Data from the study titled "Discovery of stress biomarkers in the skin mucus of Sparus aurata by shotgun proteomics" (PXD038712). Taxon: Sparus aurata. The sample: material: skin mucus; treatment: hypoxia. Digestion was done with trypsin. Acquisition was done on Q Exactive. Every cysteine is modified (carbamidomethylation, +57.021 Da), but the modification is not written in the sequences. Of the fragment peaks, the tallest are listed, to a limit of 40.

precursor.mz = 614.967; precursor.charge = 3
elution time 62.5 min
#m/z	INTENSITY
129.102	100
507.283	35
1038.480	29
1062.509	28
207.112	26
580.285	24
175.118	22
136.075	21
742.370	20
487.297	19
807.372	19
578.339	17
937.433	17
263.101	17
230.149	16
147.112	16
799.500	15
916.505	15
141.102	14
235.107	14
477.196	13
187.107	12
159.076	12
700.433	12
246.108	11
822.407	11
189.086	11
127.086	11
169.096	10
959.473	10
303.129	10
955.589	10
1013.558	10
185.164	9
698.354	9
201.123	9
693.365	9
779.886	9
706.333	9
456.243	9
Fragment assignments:
- y1-H2O, 129.102
- y1, 147.112
- b2, 230.149
- int(FDVD), 477.196
- y4, 578.339
- y5, 693.365
- b6, 706.333
- y13 2+, 807.372
- y6, 822.407
- y7, 937.433
- y8, 1038.480
First choice: TKFDVDVTDEDFRQK
Confidence: 0.99
Other contenders: none in contention
PTMs: none; Calculated monoisotopic mass: 1841.8796 Da; Bond coverage: 8 of 14; From protein: 5'-3' exoribonuclease (XRN2, A0A671WZZ8); Taxon: Sparus aurata; Measured neutral mass: 1841.879 Da; Stretches of unproven order: T1-K2, F3-D6, F12-Q14